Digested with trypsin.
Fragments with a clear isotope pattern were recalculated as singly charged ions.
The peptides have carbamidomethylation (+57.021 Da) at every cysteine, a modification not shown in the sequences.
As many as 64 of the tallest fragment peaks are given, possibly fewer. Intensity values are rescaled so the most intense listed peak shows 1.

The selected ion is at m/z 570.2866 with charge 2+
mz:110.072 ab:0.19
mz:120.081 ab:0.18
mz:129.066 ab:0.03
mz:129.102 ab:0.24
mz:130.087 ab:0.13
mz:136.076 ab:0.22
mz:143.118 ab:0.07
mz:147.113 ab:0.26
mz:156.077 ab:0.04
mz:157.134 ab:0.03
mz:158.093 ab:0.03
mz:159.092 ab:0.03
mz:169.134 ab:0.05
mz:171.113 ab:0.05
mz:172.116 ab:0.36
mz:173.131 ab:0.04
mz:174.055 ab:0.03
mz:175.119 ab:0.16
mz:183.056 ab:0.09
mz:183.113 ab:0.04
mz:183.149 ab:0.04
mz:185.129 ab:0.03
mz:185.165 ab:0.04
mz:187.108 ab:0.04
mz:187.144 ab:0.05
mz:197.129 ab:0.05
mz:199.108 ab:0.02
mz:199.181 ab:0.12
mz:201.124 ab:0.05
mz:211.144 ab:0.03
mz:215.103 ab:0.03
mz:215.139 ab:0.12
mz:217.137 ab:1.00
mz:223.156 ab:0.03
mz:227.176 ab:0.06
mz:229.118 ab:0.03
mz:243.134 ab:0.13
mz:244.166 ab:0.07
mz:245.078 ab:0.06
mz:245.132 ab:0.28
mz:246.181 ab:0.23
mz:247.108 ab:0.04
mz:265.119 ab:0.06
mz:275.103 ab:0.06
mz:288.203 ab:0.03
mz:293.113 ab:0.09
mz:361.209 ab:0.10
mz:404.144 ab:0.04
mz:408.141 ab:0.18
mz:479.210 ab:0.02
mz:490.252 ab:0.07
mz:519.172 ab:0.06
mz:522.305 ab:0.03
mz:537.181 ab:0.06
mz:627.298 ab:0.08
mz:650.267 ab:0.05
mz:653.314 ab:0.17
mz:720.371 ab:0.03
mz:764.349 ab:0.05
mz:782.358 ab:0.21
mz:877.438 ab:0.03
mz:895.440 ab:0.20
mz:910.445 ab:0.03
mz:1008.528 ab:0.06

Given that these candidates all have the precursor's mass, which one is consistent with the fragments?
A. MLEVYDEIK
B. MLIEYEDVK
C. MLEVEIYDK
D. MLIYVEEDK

Choose B, MLIEYEDVK. Series b and y, matched ions: 4 for A, 9 for B, 4 for C and 5 for D.

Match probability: 0.99
What each peak is: 147.11 y1, 246.18 y2, 361.21 y3, 490.25 y4, 653.31 y5, 782.36 y6, 895.44 y7, 1008.53 y8, 245.13 b2, 129.10 y1-H2O, 130.09 y1-NH3, 764.35 y6-H2O, 877.44 y7-H2O, 217.14 a2, 187.11 internal DV-CO, 199.18 internal LI-CO, 215.10 internal DV, 215.14 internal IE-CO, 227.18 internal LI, 243.13 internal IE, 245.08 internal ED, 265.12 internal EY-CO, 275.10 internal EY-H2O, 293.11 internal EY, 408.14 internal YED, 537.18 internal EYED, 136.08 imm(Y)